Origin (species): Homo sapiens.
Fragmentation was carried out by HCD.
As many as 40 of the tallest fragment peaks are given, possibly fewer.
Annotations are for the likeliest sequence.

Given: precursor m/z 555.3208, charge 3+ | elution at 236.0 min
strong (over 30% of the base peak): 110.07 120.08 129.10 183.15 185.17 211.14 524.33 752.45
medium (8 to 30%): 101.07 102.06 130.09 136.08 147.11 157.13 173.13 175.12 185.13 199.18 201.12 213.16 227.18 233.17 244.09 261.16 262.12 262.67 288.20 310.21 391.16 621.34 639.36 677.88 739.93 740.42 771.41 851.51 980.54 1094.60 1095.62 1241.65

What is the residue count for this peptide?
Length: 14 residues.

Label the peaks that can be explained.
{"102.06": "E immonium", "110.07": "H immonium", "120.08": "F immonium", "175.12": "y1", "183.15": "a2", "185.17": "int LV-CO", "211.14": "b2", "213.16": "int LV", "233.17": "int LF-CO", "244.09": "int NE", "261.16": "int LF", "262.12": "int FN", "262.67": "y4++", "288.20": "y2", "310.21": "b3", "391.16": "int FNE", "524.33": "y4", "621.34": "y10++", "639.36": "y5", "677.88": "y11++", "752.45": "y6", "851.51": "y7", "1094.60": "y9"}

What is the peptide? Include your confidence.
PLVLFNEVLDHVLR
Est. probability: 99%

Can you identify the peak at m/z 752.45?
The peak at m/z 752.45 is assigned to y6, which represents the last 6 residues (LDHVLR), charge 1+.

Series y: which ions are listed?
y1, y2, y4, y5, y6, y7, y9, y10 and y11.

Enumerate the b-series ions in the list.
b2 and b3.